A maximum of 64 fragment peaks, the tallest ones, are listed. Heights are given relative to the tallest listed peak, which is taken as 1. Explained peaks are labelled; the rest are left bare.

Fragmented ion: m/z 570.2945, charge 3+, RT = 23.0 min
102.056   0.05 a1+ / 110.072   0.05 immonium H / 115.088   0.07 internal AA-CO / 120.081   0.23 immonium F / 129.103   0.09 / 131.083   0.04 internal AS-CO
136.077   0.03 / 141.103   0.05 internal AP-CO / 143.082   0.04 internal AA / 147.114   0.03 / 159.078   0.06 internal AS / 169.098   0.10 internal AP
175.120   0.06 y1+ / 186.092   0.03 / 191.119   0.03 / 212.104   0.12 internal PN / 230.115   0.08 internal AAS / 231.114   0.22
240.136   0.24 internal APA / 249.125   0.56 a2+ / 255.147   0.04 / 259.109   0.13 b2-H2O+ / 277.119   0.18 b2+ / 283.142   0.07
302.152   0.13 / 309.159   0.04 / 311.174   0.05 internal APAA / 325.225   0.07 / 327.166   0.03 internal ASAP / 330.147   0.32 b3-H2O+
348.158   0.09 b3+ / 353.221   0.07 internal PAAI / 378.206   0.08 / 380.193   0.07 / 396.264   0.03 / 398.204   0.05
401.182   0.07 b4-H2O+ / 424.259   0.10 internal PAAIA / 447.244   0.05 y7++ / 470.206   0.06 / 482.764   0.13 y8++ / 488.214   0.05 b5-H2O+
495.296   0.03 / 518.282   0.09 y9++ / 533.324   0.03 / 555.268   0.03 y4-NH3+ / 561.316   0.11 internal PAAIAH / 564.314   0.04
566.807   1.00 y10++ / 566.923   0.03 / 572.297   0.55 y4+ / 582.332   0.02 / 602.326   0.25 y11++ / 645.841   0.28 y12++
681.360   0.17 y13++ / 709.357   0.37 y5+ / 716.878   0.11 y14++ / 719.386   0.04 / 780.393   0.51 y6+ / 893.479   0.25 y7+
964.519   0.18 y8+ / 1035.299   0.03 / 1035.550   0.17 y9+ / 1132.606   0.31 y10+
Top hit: EFAASAPAAIAHPNWR
Match confidence: secure, 99%
Alternatives: nothing close
PTMs: none | Chemical formula: C78H113N23O21 | Monoisotopic mass: 1707.8481 Da | Matched intensity: 85% | Protein: Molybdopterin oxidoreductase Fe4S4 domain protein (DEACI_1011, A0A8S0W260) | Residues: 329-344 | Residues the ladder does not order: E1-F2, P13-W15

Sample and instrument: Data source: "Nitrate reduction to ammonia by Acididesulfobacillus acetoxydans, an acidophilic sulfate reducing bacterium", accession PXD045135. The sample was taken from Acididesulfobacillus acetoxydans. Conditions of this sample: strain: DSM 29876; material: cells; medium: anoxic basal medium with glycerol and yeast extract; time: mid-exponential phase; treatment: nitrate as electron acceptor (20 mM nitrate). The proteins underwent trypsin digestion. Note that the data were acquired on Orbitrap Exploris 480 with HCD fragmentation.